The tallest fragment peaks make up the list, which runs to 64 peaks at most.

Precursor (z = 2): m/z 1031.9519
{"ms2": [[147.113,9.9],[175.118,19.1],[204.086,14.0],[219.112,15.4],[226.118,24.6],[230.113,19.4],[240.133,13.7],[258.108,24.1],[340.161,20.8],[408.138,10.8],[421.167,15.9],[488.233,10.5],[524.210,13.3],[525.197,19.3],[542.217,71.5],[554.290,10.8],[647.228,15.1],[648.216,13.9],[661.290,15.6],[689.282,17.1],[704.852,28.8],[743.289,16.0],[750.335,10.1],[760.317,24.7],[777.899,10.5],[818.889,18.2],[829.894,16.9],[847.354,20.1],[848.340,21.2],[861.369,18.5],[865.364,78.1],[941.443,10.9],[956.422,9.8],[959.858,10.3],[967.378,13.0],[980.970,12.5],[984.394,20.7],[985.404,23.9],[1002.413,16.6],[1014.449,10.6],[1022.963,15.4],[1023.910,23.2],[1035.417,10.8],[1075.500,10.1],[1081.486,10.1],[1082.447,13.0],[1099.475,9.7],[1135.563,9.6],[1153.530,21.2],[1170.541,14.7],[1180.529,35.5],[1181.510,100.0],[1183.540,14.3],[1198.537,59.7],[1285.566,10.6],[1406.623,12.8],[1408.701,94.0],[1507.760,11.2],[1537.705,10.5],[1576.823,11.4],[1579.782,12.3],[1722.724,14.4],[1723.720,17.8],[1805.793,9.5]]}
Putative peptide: QEYEDISHPVPQNSDFAS
Est. probability: 90%
Not ruled out: none found
Molecular formula: C89H127N23O34 | Calculated mass: 2061.8916 Da | Mass error: -1.1 ppm | Organism: Nasonia vitripennis | Residues whose order the peaks leave open: Q1-E2, E4-I6, P11-N13, S14-S18
Ions assigned:
219.112  int FA
226.118  int PQ
230.113  a2
258.108  b2
340.161  int PQN
408.138  int YED
421.167  b3
542.217  int PQNSD
647.228  b5-H2O
648.216  b5-NH3
760.317  b6-H2O
847.354  b7-H2O
848.340  b7-NH3
861.369  b15-H2O^2+
865.364  b7
984.394  b8-H2O
985.404  b8-NH3
1002.413  b8
1022.963  precursor-H2O^2+
1082.447  b9-NH3
1099.475  b9
1170.541  a10
1180.529  b10-H2O
1181.510  b10-NH3
1198.537  b10
1285.566  y12
1406.623  b12-NH3
1537.705  b13
1722.724  b15-NH3
1723.720  b15-NH3 M+1
1805.793  y16

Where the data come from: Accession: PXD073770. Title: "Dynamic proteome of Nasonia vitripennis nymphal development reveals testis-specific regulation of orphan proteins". The sample analysed here came from Nasonia vitripennis. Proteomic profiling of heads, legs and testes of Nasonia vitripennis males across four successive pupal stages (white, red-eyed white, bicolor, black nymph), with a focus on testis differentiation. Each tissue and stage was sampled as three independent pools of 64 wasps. Enzymatic digestion was performed using trypsin. These spectra were measured on Q Exactive HF.